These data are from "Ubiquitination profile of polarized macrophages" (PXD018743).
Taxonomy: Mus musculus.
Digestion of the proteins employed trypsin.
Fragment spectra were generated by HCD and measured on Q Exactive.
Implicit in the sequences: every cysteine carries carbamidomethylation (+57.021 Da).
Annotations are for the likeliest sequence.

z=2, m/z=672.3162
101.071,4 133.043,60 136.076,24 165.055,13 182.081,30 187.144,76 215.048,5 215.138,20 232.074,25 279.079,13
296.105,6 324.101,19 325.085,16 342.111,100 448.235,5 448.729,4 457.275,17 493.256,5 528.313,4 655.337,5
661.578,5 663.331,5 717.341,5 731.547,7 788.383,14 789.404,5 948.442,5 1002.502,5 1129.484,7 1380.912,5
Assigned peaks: 182.081 (y(1)); 342.111 (y(2)); 1129.484 (y(9)); 215.138 (b(2)); 457.275 (b(3)); 324.101 (y(2)-H2O); 493.256 (b(9)-NH3^2); 187.144 (a(2)); 232.074 (AC internal); 133.043 (immonium C(cam)); 136.076 (immonium Y)
Sequence: TLK[GG]NGTTTACY [moderate]
Precursor neutral mass: 1342.618 Da